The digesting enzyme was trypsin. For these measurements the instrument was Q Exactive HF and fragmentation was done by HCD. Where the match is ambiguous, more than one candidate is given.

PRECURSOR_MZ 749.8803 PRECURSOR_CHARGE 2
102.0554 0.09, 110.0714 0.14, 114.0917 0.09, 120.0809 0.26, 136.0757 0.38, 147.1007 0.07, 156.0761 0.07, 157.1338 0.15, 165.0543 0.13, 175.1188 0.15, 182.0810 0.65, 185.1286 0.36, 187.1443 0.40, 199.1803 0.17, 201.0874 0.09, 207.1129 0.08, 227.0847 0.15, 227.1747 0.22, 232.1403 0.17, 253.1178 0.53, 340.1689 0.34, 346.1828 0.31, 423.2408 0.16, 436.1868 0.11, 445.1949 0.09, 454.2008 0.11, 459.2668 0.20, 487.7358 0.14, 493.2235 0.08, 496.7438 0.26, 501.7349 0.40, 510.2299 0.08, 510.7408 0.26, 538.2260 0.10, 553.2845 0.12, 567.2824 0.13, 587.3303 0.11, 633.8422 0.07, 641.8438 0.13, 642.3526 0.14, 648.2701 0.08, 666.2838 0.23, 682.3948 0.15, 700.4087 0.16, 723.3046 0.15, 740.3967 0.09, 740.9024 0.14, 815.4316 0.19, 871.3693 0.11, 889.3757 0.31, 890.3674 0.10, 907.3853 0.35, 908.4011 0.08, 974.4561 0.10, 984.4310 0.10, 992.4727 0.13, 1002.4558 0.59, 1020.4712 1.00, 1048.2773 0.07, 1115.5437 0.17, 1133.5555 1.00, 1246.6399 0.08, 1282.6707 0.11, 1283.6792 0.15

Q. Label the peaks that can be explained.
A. b10 at 1020.4712, b11 at 1133.5555, y1 at 182.0810, b10-H2O at 1002.4558, y2 at 253.1178, b10-H2O²⁺ at 501.7349, imm(Y) at 136.0757, int. IA at 185.1286, b9 at 907.3853, b9-H2O at 889.3757, b10²⁺ at 510.7408, b6 at 666.2838, int. II at 227.1747, int. II-CO at 199.1803, b11-H2O at 1115.5437, int. IA-CO at 157.1338, b7 at 723.3046, imm(H) at 110.0714, b11²⁺ at 567.2824, a10 at 992.4727, b9²⁺ at 454.2008, b9-NH3 at 890.3674, b5 at 538.2260, a1 at 102.0554, b2 at 201.0874, b9-H2O²⁺ at 445.1949, b6-H2O at 648.2701, a5 at 510.2299, b12 at 1246.6399

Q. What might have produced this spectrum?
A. EAEAHQGPSIIIAY, 0.99

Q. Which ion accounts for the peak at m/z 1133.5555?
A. What appears at m/z 1133.5555 is b11, namely the first 11 residues (EAEAHQGPSII), charge 1+.